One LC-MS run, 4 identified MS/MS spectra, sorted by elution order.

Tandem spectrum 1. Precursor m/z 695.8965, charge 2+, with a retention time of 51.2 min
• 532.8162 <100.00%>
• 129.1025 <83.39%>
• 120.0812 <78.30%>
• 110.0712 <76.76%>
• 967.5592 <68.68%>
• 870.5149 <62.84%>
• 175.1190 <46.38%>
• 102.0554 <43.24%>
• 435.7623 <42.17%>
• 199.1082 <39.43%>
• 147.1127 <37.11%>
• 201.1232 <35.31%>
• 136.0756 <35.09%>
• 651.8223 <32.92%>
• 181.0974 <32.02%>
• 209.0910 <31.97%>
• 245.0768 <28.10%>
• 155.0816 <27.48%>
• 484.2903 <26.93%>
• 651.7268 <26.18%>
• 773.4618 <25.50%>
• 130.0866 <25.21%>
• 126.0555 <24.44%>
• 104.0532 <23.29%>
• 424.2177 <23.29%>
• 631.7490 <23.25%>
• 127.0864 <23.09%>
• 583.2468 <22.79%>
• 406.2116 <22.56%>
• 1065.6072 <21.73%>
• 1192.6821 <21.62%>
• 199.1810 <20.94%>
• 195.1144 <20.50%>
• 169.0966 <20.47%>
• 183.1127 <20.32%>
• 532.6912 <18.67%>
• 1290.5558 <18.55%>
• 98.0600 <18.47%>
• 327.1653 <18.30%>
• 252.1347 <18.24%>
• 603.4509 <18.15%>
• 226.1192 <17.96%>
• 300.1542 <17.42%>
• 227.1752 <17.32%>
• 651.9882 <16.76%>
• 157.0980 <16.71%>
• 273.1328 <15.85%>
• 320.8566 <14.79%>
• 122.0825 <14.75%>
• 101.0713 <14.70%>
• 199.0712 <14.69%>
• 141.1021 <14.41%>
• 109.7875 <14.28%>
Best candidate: TPAGPPPPPPPPLR
Confidence in the match: probable, 90%
Other contenders: n/a
Explained intensity: 36%
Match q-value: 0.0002
Protein's organism: Mus musculus
Annotated peaks: 175.1190 y1 | 181.0974 b2-H2O | 199.1082 b2 | 226.1192 internal-PAG | 252.1347 b3-H2O | 327.1653 b4 | 406.2116 b5-H2O | 424.2177 b5 | 435.7623 y8^2+ | 484.2903 y9^2+ | 532.8162 y10^2+ | 773.4618 y7 | 870.5149 y8 | 967.5592 y9 | 1192.6821 y12

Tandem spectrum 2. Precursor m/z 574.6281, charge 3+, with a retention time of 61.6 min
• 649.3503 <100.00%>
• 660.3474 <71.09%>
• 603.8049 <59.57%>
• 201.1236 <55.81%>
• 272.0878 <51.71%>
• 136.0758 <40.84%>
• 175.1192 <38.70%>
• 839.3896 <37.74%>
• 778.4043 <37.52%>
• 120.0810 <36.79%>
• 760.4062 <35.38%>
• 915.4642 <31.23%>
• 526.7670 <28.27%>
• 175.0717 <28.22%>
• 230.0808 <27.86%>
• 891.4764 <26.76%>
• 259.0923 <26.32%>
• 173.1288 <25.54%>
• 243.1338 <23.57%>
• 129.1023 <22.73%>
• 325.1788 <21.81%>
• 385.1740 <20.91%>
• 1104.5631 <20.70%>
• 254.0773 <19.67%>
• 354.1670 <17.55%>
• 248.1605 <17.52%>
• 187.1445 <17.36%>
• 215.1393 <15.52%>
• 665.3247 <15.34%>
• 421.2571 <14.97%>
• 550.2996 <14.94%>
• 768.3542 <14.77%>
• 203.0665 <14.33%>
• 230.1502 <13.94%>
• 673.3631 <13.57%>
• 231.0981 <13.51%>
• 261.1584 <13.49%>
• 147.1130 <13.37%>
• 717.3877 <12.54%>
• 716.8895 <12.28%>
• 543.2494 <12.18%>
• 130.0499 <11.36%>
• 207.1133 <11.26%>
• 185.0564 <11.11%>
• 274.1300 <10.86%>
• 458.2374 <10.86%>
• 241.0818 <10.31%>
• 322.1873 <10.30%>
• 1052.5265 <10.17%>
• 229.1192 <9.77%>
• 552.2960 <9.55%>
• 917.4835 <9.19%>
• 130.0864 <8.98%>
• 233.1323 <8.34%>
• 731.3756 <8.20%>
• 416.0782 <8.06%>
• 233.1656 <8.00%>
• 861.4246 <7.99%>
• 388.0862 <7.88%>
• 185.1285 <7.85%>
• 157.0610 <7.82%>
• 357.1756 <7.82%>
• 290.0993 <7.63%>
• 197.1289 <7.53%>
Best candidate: DSSILGPHHLDEFVR
Confidence in the match: confident, 99%
Other contenders: n/a
Explained intensity: 49%
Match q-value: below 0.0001
Protein's organism: Mus musculus
Annotated peaks: 120.0810 imm F | 173.1288 internal-SI-CO | 175.0717 a2 | 175.1192 y1 | 185.0564 b2-H2O | 201.1236 internal-SI | 203.0665 b2 | 229.1192 internal-LD | 272.0878 b3-H2O | 290.0993 b3 | 385.1740 b4-H2O | 421.2571 y3 | 458.2374 y7^2+ | 526.7670 y8^2+ | 550.2996 y4 | 603.8049 y10^2+ | 660.3474 y11^2+ | 665.3247 y5 | 716.8895 y12^2+ | 717.3877 y12^2+ iso1 | 760.4062 y13^2+ | 778.4043 y6 | 915.4642 y7 | 1052.5265 y8

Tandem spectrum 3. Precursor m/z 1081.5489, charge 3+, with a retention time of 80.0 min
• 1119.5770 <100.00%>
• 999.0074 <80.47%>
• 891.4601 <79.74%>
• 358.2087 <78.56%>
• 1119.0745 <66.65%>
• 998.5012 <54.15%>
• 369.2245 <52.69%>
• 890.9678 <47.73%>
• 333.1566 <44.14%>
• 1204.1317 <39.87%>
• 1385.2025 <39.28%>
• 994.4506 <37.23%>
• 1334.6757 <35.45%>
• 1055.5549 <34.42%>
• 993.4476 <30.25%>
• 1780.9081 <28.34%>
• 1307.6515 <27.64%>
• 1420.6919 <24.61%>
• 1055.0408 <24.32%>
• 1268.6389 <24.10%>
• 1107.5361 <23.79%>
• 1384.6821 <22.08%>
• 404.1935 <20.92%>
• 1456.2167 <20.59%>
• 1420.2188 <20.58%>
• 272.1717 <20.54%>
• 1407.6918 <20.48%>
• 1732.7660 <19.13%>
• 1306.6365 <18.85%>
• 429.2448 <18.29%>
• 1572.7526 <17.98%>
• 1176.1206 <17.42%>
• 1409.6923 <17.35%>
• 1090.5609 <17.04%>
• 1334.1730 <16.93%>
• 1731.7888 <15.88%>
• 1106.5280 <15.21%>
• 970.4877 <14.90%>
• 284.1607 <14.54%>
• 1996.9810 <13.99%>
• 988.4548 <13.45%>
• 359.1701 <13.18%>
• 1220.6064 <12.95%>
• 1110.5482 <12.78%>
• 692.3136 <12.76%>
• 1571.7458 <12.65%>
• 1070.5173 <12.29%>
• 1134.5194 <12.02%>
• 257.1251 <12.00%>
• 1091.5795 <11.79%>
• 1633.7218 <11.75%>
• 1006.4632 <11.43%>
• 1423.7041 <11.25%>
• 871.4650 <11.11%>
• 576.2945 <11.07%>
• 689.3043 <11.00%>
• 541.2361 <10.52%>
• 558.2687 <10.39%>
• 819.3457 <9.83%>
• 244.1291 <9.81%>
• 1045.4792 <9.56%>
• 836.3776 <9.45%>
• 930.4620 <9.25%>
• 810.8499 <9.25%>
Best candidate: FGQAATMEGIGAIGGTPPAFNRPAPGAEFAPNK
Confidence in the match: probable, 90%
Other contenders: n/a
Explained intensity: 56%
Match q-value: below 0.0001
Protein's organism: Mus musculus
Annotated peaks: 244.1291 y2-NH3 | 257.1251 internal-GQA | 333.1566 b3 | 358.2087 y3 | 404.1935 b4 | 429.2448 y4 | 558.2687 b6-H2O | 689.3043 b7-H2O | 819.3457 b8-NH3 | 890.9678 y17^2+ | 930.4620 y9 | 988.4548 b10-H2O | 998.5012 y20^2+ | 999.0074 y20^2+ iso1 | 1006.4632 b10 | 1045.4792 b11-H2O | 1055.0408 y21^2+ | 1090.5609 y22^2+ | 1110.5482 y23-NH3^2+ | 1119.0745 y23^2+ | 1119.5770 y23^2+ iso1 | 1134.5194 b12 | 1204.1317 y25^2+ | 1268.6389 y26^2+ | 1334.1730 b28^2+ | 1334.6757 b28^2+ iso1 | 1384.6821 y28^2+ | 1407.6918 b29^2+ | 1420.2188 y29^2+ | 1780.9081 y17
Likely also present: DGEGAC[+57.0215]YTSLISDVC[+57.0215]YPPR, 2+, precursor 1080.47. Ions: 272.1717 y2 | 369.2245 y3 | 692.3136 y5 | 993.4476 y8 | 1106.5280 y9 | 1306.6365 y11

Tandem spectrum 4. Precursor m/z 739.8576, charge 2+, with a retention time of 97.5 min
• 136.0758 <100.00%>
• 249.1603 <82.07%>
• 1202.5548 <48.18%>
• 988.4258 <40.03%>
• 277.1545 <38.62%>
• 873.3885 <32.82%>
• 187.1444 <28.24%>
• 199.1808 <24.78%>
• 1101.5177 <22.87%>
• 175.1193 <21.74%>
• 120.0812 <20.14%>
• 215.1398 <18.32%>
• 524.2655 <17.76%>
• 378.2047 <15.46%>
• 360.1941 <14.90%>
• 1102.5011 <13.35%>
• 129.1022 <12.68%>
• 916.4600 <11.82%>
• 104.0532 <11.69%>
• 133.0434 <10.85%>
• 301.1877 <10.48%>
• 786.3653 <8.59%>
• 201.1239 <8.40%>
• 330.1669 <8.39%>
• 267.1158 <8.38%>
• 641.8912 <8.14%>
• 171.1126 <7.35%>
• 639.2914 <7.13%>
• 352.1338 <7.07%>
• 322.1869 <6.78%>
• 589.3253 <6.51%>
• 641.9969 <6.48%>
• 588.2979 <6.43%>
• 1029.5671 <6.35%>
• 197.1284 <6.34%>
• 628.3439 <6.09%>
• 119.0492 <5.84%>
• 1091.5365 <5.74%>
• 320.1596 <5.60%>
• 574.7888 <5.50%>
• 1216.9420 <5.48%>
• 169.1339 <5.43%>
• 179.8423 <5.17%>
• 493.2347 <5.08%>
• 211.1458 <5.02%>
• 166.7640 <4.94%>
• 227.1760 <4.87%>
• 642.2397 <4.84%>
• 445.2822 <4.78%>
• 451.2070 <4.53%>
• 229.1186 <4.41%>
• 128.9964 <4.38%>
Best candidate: YLTLDSFDAMFR
Confidence in the match: confident, 99%
Other contenders: n/a
Explained intensity: 72%
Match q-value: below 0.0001
Protein's organism: Mus musculus
Annotated peaks: 104.0532 imm M | 120.0812 imm F | 136.0758 imm Y | 175.1193 y1 | 187.1444 internal-LT-CO | 197.1284 internal-LT-H2O | 201.1239 internal-LD-CO | 215.1398 internal-LT | 229.1186 internal-LD | 249.1603 a2 | 277.1545 b2 | 322.1869 y2 | 330.1669 internal-TLD | 360.1941 b3-H2O | 378.2047 b3 | 524.2655 y4 | 588.2979 b5-H2O | 639.2914 y5 | 786.3653 y6 | 873.3885 y7 | 988.4258 y8 | 1101.5177 y9 | 1202.5548 y10

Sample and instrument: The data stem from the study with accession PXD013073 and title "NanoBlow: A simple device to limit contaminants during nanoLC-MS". Taxonomy: Mus musculus. Whole mouse brain lysed in SDC, reduced/alkylated, trypsin digested, HLB-SPE cleanup; Easy-nLC 1000 with 7 cm C18-AQ column, 12 or 120 min gradients, Q Exactive positive mode, top-15 DDA HCD. The sample was digested using trypsin. Instrument: Q Exactive, HCD.